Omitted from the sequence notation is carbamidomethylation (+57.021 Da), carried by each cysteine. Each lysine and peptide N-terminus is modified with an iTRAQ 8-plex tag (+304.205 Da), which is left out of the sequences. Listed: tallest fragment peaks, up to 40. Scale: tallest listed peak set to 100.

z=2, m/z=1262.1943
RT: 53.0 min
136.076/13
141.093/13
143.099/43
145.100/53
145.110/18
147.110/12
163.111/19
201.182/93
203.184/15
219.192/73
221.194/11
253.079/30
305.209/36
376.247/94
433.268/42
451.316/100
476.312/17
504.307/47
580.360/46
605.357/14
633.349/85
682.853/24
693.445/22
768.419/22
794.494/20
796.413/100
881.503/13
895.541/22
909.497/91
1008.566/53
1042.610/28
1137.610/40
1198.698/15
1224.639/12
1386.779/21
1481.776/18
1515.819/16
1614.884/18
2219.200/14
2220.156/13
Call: AGAEYIVESTGVFTTIEK
How sure: confident
Lower-ranked matches: n/a
PTMs: only the fixed ones
Chemical formula: C100[13C]14H183N25[15N]2O36
Calculated mass: 2522.3729 Da
Bonds covered: 16 of 17
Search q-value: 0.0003
Observed mass: 2522.374 Da
Order taken from the database: G11-V12
Fragment matches:
136.076/13 (Imm-Y)
141.093/13 (none)
143.099/43 (none)
145.100/53 (none)
145.110/18 (none)
147.110/12 (none)
163.111/19 (none)
201.182/93 (none)
203.184/15 (none)
219.192/73 (none)
221.194/11 (none)
253.079/30 (none)
305.209/36 (whole tag)
376.247/94 (b1)
433.268/42 (b2)
451.316/100 (y1)
476.312/17 (a3)
504.307/47 (b3)
580.360/46 (y2)
605.357/14 (a4)
633.349/85 (b4)
682.853/24 (none)
693.445/22 (y3)
768.419/22 (a5)
794.494/20 (y4)
796.413/100 (b5)
881.503/13 (a6)
895.541/22 (y5)
909.497/91 (b6)
1008.566/53 (b7)
1042.610/28 (y6)
1137.610/40 (b8)
1198.698/15 (y8)
1224.639/12 (b9)
1386.779/21 (y10)
1481.776/18 (b12)
1515.819/16 (y11)
1614.884/18 (y12)
2219.200/14 (none)
2220.156/13 (none)

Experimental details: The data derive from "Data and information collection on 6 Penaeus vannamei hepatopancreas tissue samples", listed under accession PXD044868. Origin (species): Penaeus vannamei. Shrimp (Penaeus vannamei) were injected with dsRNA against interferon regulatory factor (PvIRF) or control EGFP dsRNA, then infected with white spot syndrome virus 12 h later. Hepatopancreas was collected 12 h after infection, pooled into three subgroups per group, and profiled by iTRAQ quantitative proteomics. Sample details: material: hepatopancreas; treatment: white spot syndrome virus infection; time: 12 h post infection. Protease: trypsin. What were the spectra measured on? Q Exactive HF.